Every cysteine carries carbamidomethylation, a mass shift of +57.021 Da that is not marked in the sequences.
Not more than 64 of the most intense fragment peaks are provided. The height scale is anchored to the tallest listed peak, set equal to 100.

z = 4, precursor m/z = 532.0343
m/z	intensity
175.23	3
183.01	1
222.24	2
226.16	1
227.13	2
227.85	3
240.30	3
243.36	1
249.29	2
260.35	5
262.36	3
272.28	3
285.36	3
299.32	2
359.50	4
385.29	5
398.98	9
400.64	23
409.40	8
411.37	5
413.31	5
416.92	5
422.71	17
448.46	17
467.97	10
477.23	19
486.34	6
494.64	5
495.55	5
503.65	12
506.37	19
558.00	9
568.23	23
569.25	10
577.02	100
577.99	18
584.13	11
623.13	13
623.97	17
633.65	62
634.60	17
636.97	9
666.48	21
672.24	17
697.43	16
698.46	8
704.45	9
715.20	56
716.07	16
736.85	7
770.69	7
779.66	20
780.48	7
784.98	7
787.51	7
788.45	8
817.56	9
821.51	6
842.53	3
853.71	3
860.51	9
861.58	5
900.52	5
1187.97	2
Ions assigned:
175.23	y1 +R
398.98	y6^2
448.46	y7^2 +V
577.02	y9^2 +EQ
633.65	y10^2 +L
422.71	y10^3
715.20	y11^2 +Y
477.23	y11^3
779.66	y12^2 +E
558.00	y13^3 +L
672.24	y16^3 +KQS
240.30	b2 +[Gln->pyro-Glu]-QK
568.23	b5 +QSL
697.43	b6 +E
860.51	b7 +Y
222.24	b2-H2O
842.53	b7-H2O
569.25	b5 13C
698.46	b6 13C
861.58	b7 13C
Interpretation: [Gln->pyro-Glu]-QKQSLEYLEQVRQHLSR
Conf.: 99%
Other contenders: none close
Modified residues: cyclisation to pyroglutamate on the N-terminus
Chemical formula: C92H149N29O29
Calculated monoisotopic mass: 2124.1076 Da
Error: +0.2 ppm
Explained intensity: 55%
Backbone bonds with an ion: 10 of 16
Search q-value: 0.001
Residues the ladder does not order: Q3-S4, E9-Q10, R12-S16

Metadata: This one is from Gallus gallus. Proteolysis: trypsin. These spectra were measured on LTQ Orbitrap Velos. Fragment masses are of low resolution, good to about 0.5 m/z.